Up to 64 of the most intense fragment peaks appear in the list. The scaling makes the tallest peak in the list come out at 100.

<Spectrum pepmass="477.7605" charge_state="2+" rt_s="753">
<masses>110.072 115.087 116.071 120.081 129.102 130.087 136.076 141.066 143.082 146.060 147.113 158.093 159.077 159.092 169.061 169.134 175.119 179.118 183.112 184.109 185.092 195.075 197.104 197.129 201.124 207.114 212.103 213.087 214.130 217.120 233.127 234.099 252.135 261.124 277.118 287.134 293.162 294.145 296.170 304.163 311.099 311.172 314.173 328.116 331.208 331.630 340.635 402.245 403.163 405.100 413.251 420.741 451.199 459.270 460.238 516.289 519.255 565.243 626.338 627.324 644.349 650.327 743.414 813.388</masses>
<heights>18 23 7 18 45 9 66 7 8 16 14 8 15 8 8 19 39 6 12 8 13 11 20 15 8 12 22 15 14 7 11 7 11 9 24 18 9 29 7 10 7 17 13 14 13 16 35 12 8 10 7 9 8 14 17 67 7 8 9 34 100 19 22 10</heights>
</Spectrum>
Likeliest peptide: NPVQGGGGLR (99%)
Modifications: none
Cleavages seen: 7 of 9
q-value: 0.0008
Precursor neutral mass: 953.506 Da
Interpreted peaks: 158.093 (y1-NH3), 175.119 (y1), 184.109 (a2), 195.075 (b2-NH3), 212.103 (b2), 293.162 (b3-H2O), 294.145 (b3-NH3), 311.172 (b3), 402.245 (y4), 420.741 (y9(2+)), 459.270 (y5), 516.289 (y6), 627.324 (y7-NH3), 644.349 (y7), 743.414 (y8)

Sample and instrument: The protease here was trypsin. The measurements used Q Exactive as the mass spectrometer and HCD for fragmentation.